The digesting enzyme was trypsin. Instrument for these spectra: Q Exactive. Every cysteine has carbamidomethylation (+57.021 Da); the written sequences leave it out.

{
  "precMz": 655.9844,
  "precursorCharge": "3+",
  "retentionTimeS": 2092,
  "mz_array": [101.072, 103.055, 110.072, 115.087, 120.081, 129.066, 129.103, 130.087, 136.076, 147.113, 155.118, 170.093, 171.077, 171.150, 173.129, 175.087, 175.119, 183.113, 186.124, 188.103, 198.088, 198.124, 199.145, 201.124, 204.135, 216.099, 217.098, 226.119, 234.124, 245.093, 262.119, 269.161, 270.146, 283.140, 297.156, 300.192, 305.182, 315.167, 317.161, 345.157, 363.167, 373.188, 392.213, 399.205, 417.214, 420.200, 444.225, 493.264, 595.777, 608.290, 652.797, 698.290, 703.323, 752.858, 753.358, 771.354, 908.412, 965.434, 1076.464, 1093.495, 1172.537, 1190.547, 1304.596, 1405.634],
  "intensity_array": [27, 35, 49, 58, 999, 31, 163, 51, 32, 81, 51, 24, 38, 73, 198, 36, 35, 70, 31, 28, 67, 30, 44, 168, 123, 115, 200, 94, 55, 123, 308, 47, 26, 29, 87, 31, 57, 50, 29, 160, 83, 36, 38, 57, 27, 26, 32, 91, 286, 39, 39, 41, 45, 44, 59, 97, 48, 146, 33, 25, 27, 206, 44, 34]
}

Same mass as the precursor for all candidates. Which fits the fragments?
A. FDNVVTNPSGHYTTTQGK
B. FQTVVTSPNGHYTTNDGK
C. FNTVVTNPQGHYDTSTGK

C
Per candidate, the matched b and y ions number 2 for A, 2 for B and 19 for C.

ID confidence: secure
Peaks accounted for: 147.113 [y1], 204.135 [y2], 305.182 [y3], 392.213 [y4], 493.264 [y5], 608.290 [y6], 771.354 [y7], 908.412 [y8], 965.434 [y9], 1093.495 [y10], 1190.547 [y11], 595.777 [y11++], 1304.596 [y12], 652.797 [y12++], 1405.634 [y13], 703.323 [y13++], 752.858 [y14++], 262.119 [b2], 363.167 [b3], 129.103 [y1-H2O], 130.087 [y1-NH3], 186.124 [y2-H2O], 1076.464 [y10-NH3], 1172.537 [y11-H2O], 245.093 [b2-NH3], 345.157 [b3-H2O], 444.225 [b4-H2O], 234.124 [a2], 171.150 [int(VV-CO)], 173.129 [int(TV-CO)], 183.113 [int(TV-H2O)], 188.103 [int(NT-CO)], 198.088 [int(NT-H2O)], 198.124 [int(PQ-CO)], 199.145 [int(VV)], 201.124 [int(TV)], 216.099 [int(NT)], 226.119 [int(PQ)], 283.140 [int(PQG)], 297.156 [int(NTV-H2O)], 300.192 [int(TVV)], 315.167 [int(NTV)], 420.200 [int(PQGH)], 698.290 [int(PQGHYD)], 101.072 [immonium Q], 110.072 [immonium H], 120.081 [immonium F], 136.076 [immonium Y], 753.358 [y14++ iso1]